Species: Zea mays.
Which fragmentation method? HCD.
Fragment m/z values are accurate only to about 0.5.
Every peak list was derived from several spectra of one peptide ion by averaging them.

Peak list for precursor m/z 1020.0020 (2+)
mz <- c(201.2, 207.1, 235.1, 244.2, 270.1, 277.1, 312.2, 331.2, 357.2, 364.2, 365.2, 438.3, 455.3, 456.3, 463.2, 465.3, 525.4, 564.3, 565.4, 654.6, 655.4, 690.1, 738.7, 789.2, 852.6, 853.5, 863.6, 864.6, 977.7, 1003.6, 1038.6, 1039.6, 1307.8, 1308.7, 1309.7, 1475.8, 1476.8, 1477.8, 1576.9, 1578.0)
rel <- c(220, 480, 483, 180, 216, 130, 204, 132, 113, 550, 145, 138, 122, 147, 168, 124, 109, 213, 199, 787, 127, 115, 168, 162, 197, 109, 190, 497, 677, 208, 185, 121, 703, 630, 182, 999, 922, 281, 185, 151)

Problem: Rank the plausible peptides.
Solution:
* SFEVTPAPGDSVSSLSFSPK | confident

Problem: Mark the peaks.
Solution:
207.1 → a2+
235.1 → b2+
244.2 → y2+
331.2 → y3+
364.2 → b3+
365.2 → b3+ 13C
463.2 → b4+
564.3 → b5+
565.4 → y5+
654.6 → y13++
690.1 → y14++
738.7 → y15++
789.2 → y16++
852.6 → y8+
853.5 → y8+ 13C
1038.6 → y10+
1039.6 → y10+ 13C
1307.8 → y13+
1308.7 → y13+ 13C
1475.8 → y15+
1476.8 → y15+ 13C
1576.9 → y16+
1578.0 → y16+ 13C

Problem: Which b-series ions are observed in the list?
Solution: b2, b3, b4 and b5.